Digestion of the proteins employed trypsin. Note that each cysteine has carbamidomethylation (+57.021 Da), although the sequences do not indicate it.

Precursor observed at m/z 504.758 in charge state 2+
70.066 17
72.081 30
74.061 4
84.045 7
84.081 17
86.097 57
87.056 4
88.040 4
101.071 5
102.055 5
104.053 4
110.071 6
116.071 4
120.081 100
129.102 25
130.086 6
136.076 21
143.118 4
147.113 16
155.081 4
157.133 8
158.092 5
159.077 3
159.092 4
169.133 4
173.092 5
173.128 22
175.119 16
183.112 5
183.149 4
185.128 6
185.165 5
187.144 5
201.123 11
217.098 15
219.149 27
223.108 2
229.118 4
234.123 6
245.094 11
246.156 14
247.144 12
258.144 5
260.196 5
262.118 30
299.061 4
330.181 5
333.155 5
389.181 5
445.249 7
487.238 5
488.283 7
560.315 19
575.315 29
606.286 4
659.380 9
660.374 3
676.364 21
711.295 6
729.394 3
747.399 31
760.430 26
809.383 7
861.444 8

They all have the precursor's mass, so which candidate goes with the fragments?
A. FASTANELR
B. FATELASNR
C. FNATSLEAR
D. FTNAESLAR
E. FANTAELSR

C, namely FNATSLEAR. The b and y ions that match come to 2 for A, 3 for B, 9 for C, 4 for D and 5 for E.

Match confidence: high, 99%
Labelled peaks:
74.06 T immonium
84.05 E-H2O immonium
86.10 L/I immonium
87.06 N immonium
102.06 E immonium
120.08 F immonium
155.08 int(AT-H2O)
158.09 y1-NH3
173.09 int(AT)
173.13 int(SL-CO)
175.12 y1
183.11 int(SL-H2O)
201.12 int(SL)
234.12 a2
245.09 b2-NH3
246.16 y2
262.12 b2
333.16 b3
488.28 y4
575.32 y5
676.36 y6
729.39 y7-H2O
747.40 y7
861.44 y8